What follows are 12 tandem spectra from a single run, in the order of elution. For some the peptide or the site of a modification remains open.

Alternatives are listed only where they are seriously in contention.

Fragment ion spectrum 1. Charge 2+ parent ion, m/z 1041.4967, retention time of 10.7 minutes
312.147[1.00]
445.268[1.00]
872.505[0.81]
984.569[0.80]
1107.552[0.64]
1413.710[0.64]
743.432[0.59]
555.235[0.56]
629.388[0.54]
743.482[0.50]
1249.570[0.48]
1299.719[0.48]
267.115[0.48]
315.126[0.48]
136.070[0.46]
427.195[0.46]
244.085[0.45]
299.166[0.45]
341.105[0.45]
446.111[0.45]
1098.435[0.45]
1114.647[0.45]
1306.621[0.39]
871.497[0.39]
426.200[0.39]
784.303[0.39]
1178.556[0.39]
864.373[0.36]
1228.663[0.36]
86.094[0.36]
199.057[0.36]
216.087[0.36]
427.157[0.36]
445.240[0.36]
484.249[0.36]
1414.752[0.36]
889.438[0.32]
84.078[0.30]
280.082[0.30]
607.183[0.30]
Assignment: TN[Ammonia-loss]LNENDANEIQNAINALK (uncertain) / TNLN[Ammonia-loss]ENDANEIQNAINALK (outside chance)
Marked peaks (top candidate): 84.08: imm K-NH3 | 86.09: imm L/I | 299.17: internal NAI | 312.15: b3 | 315.13: internal ANE | 426.20: b4 | 445.27: y4 | 555.24: b5 | 629.39: y6 | 743.43: y7 | 784.30: b7 | 871.50: y8 | 984.57: y9 | 1098.44: b10 | 1413.71: y13

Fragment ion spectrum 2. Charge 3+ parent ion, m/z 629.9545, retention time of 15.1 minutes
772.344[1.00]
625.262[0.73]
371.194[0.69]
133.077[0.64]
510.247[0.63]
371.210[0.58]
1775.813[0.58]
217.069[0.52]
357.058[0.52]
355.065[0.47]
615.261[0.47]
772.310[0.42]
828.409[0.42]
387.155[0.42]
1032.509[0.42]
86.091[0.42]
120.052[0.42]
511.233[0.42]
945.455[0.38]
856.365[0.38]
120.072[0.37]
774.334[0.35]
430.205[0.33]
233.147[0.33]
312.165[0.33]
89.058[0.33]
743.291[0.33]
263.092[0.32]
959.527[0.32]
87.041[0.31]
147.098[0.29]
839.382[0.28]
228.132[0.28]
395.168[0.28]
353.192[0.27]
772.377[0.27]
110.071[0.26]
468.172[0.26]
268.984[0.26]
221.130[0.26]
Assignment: INN[Deamidated]THFQFLFDFGMR (uncertain) / INNTHFQ[Deamidated]FLFDFGMR (outside chance) / IN[Deamidated]NTHFQFLFDFGMR (outside chance) / INNTHFQFLFDFGMR selected as M+1 (outside chance)
Marked peaks (top candidate): 110.07: imm H | 228.13: b2 | 510.25: y4 | 772.34: y6 | 839.38: b7-NH3 | 1032.51: y8

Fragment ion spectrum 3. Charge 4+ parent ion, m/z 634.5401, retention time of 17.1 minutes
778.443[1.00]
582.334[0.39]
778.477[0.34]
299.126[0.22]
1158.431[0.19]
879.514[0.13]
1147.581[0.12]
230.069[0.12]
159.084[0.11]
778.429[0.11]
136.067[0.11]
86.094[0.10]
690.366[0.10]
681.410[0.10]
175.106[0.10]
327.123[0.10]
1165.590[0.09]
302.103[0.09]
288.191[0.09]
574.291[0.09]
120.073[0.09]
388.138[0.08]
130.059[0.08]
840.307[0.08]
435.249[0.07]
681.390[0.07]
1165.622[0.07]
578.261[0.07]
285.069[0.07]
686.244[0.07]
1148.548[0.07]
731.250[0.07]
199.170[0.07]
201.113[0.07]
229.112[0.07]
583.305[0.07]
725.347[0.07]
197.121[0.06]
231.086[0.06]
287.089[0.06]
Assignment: YYTEEGNWDLVGNN[Deamidated]TPVFFIR (uncertain) / YYTEEGNWDLVGN[Deamidated]NTPVFFIR (outside chance)
Marked peaks (top candidate): 86.09: imm L/I | 574.29: y10-H2O(2+) | 582.33: y4 | 583.31: y10(2+) | 681.41: y5 | 840.31: b7-NH3 | 879.51: y7 | 1147.58: y10-H2O | 1158.43: b9 | 1165.59: y10

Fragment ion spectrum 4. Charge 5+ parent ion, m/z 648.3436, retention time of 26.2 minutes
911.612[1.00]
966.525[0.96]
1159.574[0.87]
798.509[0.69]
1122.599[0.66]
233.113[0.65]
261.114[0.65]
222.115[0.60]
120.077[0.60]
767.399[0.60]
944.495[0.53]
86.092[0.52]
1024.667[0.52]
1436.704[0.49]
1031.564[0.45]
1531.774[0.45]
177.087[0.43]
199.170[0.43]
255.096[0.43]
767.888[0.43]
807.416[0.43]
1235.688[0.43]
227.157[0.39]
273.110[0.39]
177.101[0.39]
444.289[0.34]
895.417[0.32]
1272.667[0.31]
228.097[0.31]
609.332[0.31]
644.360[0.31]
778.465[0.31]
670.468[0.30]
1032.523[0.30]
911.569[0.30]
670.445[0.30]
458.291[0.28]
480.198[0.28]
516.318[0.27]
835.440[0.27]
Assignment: ILLTGNSHGVELPLIFPYIQSHYQEVLR selected as M+1 (outside chance) / ILLTGN[Deamidated]SHGVELPLIFPYIQSHYQEVLR (outside chance)
Marked peaks (top candidate): 516.32: y4 | 609.33: b12-NH3(2+) | 644.36: y5 | 944.50: y7 | 1159.57: y9 | 1272.67: y10

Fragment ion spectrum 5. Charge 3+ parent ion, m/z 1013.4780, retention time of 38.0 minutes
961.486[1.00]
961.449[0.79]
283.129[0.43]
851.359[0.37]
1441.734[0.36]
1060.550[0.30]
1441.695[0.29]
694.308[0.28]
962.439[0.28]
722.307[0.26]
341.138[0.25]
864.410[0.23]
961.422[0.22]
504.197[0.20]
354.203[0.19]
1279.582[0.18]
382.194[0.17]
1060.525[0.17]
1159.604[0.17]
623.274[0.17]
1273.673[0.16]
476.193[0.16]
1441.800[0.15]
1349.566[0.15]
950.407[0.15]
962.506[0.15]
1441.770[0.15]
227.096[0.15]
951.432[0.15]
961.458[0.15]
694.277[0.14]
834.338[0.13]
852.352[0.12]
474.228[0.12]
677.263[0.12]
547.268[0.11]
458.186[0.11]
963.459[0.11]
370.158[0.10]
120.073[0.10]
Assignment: PENYFAEVEQAAFTPANVVPGIGYSPDR (probable)
Marked peaks: 341.14: b3 | 474.23: y4 | 504.20: b4 | 694.31: y6 | 722.31: b6 | 834.34: b7-NH3 | 851.36: b7 | 864.41: y8 | 950.41: b8 | 961.49: y9 | 1060.55: y10 | 1159.60: y11 | 1273.67: y12 | 1349.57: b12 | 1441.73: y14

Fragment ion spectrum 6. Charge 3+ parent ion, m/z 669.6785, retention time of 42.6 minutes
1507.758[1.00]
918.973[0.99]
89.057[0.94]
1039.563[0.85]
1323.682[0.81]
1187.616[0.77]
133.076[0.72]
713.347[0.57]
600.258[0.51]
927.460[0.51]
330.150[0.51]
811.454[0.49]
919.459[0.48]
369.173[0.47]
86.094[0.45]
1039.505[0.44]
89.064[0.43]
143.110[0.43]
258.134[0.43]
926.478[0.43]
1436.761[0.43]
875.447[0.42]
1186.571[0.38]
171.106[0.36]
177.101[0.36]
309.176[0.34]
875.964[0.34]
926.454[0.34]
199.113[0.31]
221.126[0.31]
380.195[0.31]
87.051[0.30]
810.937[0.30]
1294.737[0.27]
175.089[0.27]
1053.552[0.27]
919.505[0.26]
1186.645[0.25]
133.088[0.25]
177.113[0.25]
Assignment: GLSELALHFLGGVLC[Carbamidomethyl]H[Carbamidomethyl]AR (uncertain)
Marked peaks: 86.09: imm L/I | 369.17: b4-H2O | 600.26: y4 | 713.35: y5 | 810.94: y14(2+) | 875.45: y15(2+) | 918.97: y16(2+) | 926.45: y8 | 1039.56: y9 | 1294.74: b13 | 1323.68: y11 | 1436.76: y12 | 1507.76: y13

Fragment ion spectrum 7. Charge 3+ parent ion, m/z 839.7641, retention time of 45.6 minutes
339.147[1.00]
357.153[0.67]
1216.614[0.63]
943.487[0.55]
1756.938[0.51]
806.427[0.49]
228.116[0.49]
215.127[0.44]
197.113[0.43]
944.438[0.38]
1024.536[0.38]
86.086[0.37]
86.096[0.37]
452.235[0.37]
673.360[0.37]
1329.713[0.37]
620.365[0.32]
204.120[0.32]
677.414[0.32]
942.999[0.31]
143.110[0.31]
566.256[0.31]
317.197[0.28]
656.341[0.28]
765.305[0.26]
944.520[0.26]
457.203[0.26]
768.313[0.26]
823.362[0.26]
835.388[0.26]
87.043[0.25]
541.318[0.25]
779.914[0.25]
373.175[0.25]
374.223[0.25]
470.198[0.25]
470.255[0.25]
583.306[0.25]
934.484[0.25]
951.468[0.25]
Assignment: EINLYQSLLNLC[Carbamidomethyl]LHE[Carbamidomethyl]GFVGIK (outside chance) / EINLYQSLLNLC[Carbamidomethyl]LH[Carbamidomethyl]EGFVGIK (outside chance)
Marked peaks (top candidate): 86.10: imm L/I | 470.26: b4 | 620.37: y6 | 656.34: y11-H2O(2+) | 806.43: y7 | 934.48: y16-NH3(2+) | 943.00: y16(2+) | 943.49: y8 | 1024.54: y17(2+) | 1216.61: y10 | 1329.71: y11 | 1756.94: y15

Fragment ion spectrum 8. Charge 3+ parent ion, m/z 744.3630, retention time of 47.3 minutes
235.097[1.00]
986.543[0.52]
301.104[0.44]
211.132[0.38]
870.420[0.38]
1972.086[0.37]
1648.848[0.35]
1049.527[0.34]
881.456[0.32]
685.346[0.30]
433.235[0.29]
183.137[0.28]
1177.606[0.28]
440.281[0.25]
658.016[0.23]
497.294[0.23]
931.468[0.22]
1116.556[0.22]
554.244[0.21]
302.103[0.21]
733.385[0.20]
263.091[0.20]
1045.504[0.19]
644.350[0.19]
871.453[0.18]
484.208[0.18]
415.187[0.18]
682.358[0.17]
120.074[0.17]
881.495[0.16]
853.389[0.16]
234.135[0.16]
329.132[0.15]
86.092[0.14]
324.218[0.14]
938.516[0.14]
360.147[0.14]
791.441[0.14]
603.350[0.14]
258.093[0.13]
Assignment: [Carbamidomethyl]-DEISAIQGMIANAQEAVAQSK (outside chance) / DE[Carbamidomethyl]ISAIQGMIANAQEAVAQSK (outside chance) / D[Carbamidomethyl]EISAIQGMIANAQEAVAQSK (outside chance)
Marked peaks (top candidate): 302.10: b2 | 415.19: b3 | 433.24: y4 | 484.21: b4-H2O | 603.35: y6 | 853.39: b8-H2O | 931.47: y9 | 1116.56: y11

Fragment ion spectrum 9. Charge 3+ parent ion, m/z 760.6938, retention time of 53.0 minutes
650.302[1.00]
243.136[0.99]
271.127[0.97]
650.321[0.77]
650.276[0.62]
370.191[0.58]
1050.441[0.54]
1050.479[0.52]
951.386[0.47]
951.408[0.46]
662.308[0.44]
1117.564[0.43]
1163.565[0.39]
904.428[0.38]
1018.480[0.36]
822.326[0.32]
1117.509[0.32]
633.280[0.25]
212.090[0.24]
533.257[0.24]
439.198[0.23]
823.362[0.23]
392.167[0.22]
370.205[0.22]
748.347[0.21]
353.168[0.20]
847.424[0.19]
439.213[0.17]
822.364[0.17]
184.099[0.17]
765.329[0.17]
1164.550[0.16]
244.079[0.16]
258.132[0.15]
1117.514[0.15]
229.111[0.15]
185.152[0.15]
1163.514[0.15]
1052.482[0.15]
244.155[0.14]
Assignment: [Carbamidomethyl]-NVVYEIENVLVEGDPNYEK (favoured)
Marked peaks: 370.21: b3 | 439.21: y3 | 633.28: y5-NH3 | 650.32: y5 | 662.31: b5 | 765.33: y6 | 822.36: y7 | 904.43: b7 | 951.41: y8 | 1018.48: b8 | 1050.48: y9 | 1117.56: b9 | 1163.57: y10

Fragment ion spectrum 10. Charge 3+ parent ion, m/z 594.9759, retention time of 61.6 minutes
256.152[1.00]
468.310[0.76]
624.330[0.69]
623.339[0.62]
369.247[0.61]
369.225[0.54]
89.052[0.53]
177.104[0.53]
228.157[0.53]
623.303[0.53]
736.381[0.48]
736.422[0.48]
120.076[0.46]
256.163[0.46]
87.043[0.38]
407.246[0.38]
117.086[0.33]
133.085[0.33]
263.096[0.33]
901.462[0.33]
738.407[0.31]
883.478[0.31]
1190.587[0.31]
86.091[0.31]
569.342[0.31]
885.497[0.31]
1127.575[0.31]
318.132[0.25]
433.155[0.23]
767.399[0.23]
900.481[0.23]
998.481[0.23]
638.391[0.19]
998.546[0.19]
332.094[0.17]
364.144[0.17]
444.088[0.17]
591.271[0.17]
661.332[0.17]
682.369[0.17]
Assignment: [Carbamidomethyl]-VVLVTSEDFLTDFLK (favoured)
Marked peaks: 256.16: b2 | 369.25: b3 | 433.16: internal TSED | 468.31: b4 | 623.34: y5 | 638.39: b6-H2O | 736.42: y6 | 883.48: y7 | 900.48: b8 | 1127.58: y9

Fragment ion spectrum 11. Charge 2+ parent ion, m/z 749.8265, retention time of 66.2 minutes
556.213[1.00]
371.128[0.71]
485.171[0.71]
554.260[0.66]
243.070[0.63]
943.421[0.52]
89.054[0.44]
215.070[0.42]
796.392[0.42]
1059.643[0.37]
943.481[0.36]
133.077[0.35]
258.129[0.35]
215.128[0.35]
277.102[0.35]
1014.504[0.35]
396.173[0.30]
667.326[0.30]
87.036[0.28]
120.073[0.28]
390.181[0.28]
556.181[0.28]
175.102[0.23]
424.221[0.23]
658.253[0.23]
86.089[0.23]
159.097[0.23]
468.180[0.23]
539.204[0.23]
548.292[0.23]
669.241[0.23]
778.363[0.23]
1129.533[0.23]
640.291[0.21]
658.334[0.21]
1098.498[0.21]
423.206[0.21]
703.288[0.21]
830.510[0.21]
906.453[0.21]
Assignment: C[Carbamidomethyl]VQN[Ammonia-loss]AFEIMFEK (outside chance) / C[Carbamidomethyl]VQ[Ammonia-loss]NAFEIMFEK (outside chance)
Marked peaks (top candidate): 390.18: y6-NH3(2+) | 554.26: y4 | 556.21: b5 | 703.29: b6 | 796.39: y6 | 1014.50: y8

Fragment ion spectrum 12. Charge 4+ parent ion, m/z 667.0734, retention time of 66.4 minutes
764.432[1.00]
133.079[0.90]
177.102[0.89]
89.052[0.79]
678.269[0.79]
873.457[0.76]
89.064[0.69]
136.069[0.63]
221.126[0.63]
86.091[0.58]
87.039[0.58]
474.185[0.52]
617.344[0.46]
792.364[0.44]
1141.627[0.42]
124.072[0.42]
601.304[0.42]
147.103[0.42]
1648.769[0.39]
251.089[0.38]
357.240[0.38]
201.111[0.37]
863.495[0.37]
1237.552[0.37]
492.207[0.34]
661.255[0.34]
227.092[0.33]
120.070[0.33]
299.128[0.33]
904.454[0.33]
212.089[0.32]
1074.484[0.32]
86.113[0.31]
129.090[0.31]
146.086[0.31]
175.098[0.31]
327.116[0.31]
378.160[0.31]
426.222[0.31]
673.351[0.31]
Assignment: no peptide assigned

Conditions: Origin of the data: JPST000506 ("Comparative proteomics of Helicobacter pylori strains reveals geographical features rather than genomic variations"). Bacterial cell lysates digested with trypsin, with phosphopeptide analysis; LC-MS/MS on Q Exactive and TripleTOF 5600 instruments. Sample conditions: organism: Helicobacter pylori. The proteins had been digested by trypsin.